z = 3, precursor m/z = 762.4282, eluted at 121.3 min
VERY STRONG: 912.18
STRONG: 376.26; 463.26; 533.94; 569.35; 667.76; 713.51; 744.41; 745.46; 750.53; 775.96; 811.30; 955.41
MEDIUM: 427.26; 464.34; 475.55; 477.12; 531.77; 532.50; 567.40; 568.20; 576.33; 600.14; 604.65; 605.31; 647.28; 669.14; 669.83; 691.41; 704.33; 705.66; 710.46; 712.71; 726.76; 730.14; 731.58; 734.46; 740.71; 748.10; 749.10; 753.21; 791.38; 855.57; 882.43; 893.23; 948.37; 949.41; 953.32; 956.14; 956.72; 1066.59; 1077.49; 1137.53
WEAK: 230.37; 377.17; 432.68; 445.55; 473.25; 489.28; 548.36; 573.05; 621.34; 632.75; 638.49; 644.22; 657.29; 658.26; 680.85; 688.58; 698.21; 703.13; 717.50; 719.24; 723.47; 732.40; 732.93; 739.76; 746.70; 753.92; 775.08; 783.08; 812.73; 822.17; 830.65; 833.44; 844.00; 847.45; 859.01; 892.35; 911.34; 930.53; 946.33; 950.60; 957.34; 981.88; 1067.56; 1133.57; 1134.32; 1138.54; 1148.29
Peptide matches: {"[TMT6plex]-QPAALTAALAAEDEQLSK[TMT6plex]": "confident, 99%"}
PTMs: a TMT 6/10/11-plex tag on the N-terminus and a TMT 6/10/11-plex tag on K18
Molecular formula: C94[13C]8H171N23[15N]2O33
Intensity explained: 43%
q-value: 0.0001
Neutral mass: 2284.263 Da
Order not fixed by the main ion series: Q1-L5, A8-L9
Matched peaks:
  376.26 y1
  377.17 y1 M+1
  427.26 a2
  463.26 y2
  464.34 y2 M+1
  533.94 b9 2+
  569.35 b10 2+
  576.33 y3
  604.65 b11 2+
  704.33 y4
  710.46 b5
  811.30 b6
  833.44 y5
  882.43 b7
  912.18 b16 2+
  948.37 y6
  949.41 y6 M+1
  955.41 b17 2+
  1066.59 b9
  1067.56 b9 M+1
  1077.49 y7

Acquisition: organism=Mus musculus. Cleavage enzyme: trypsin. Tandem mass spectra were obtained on Orbitrap Eclipse by means of CID fragmentation. Low-resolution MS/MS; allow 0.5 m/z on fragment masses.